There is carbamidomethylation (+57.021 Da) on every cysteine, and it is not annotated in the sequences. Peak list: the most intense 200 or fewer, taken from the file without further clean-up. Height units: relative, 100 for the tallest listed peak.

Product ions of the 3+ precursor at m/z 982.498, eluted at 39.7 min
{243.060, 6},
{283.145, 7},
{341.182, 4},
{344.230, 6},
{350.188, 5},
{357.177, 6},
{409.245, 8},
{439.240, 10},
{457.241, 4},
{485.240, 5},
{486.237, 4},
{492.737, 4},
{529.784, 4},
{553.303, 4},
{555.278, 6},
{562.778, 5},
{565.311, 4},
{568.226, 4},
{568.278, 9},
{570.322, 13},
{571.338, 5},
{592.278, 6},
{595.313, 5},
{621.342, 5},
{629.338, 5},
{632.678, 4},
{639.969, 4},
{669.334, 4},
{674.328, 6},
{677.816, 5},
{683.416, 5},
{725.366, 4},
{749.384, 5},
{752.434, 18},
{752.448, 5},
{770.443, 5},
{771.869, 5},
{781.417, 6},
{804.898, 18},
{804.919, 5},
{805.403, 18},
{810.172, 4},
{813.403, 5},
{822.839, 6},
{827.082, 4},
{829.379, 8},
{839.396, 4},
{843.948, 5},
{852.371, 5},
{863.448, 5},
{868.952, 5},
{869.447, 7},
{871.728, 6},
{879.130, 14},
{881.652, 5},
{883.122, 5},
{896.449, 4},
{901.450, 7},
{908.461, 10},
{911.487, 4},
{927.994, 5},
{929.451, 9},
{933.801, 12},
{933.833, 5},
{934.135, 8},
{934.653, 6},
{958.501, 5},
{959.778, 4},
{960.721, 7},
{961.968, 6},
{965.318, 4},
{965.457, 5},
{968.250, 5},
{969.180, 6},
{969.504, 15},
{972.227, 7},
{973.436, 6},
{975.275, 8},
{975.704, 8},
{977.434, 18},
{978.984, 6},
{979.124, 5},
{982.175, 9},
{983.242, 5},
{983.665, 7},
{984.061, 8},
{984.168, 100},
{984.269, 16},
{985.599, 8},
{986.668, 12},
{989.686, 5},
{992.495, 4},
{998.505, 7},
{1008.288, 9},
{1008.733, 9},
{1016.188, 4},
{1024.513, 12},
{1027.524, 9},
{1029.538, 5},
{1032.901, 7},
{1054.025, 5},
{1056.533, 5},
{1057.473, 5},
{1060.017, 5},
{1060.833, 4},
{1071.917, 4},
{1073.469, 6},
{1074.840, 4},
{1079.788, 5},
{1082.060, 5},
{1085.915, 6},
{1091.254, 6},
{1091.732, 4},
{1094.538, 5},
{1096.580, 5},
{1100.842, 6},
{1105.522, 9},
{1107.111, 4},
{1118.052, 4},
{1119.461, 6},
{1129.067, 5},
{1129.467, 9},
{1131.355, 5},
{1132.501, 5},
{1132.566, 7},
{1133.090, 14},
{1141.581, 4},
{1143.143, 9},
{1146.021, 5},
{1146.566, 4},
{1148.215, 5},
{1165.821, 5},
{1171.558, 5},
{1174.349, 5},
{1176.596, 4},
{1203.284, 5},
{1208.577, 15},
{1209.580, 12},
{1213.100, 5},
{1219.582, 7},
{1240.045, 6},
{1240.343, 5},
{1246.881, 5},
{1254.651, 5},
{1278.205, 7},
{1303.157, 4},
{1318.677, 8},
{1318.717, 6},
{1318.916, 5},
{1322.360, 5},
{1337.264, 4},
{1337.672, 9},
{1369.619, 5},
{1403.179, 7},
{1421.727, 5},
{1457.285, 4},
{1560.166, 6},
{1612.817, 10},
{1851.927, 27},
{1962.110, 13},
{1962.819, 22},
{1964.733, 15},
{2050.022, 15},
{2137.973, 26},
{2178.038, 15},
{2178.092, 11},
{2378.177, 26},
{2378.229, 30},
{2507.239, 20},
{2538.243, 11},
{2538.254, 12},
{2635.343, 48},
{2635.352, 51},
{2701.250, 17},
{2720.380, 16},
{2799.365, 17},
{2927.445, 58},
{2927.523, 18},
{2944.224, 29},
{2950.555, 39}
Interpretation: FYKENTLVHQ[+0.9840]SFIKDANQSVADYVK
ID confidence: 0.80
Runners-up: nothing close
Peak annotations: 283.15 is a2, 409.25 is y3, 439.24 is b3, 568.28 is b4, 595.31 is y5, 669.33 is y12^2, 781.42 is y7, 804.90 is b13^2, 805.40 is b13^2 M+1, 868.95 is b14^2, 869.45 is b14^2 M+1, 896.45 is b7, 1082.06 is y19^2, 1094.54 is y10, 1118.05 is b19-NH3^2, 1337.67 is y12, 1851.93 is b15, 2050.02 is y18, 2378.18 is y21, 2507.24 is y22, 2635.34 is y23, 2799.37 is b24

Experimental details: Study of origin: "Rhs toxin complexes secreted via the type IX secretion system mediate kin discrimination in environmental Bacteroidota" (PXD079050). The origin of the sample is Chryseobacterium nematophagum. Conditions of this sample: material: culture supernatant (secreted proteins); genotype: wild type; time: overnight culture; extract: TCA precipitation. Peptides were produced with trypsin as the protease. What were the spectra measured on? timsTOF HT.